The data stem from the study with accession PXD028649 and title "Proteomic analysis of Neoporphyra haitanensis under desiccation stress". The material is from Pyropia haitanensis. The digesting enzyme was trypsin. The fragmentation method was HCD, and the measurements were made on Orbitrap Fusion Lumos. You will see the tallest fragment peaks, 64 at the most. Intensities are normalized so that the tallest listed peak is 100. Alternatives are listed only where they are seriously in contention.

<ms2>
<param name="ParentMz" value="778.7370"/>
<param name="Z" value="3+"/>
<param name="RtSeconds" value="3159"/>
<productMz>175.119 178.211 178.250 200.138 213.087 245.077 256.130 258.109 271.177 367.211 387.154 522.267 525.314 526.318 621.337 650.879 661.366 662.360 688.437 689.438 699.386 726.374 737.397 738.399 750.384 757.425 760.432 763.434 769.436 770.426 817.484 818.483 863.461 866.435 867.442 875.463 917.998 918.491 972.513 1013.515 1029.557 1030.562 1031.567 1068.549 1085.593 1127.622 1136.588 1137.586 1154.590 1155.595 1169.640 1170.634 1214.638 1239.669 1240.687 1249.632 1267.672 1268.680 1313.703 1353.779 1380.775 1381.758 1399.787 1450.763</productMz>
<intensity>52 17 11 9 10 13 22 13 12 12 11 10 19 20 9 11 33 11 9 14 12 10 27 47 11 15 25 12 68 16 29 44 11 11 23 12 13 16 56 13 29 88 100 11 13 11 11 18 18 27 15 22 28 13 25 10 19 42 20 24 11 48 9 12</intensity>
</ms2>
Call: AADELGDIVHVELPDVGASVTAR, 99%
Modified residues: none
Calculated mass: 2333.1863 Da
Bonds covered: 12 of 22
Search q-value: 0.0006
Source protein: Uncharacterized protein (I4F81_004963, A0ACC3BXF7)
Location: 76-98
Order taken from the database: A1-D3, G6-V9, G17-A22
Fragment ions: 175.12 y1 +R, 661.37 y7, 760.43 y8 +V, 875.46 y9 +D, 972.51 y10 +P, 1085.59 y11 +L, 1214.64 y12 +E, 1313.70 y13 +V, 1450.76 y14 +H, 918.00 y18^2, 258.11 b3 +AAD, 387.15 b4 +E, 1068.55 y11-NH3, 866.44 b9-H2O, 918.49 y18^2 13C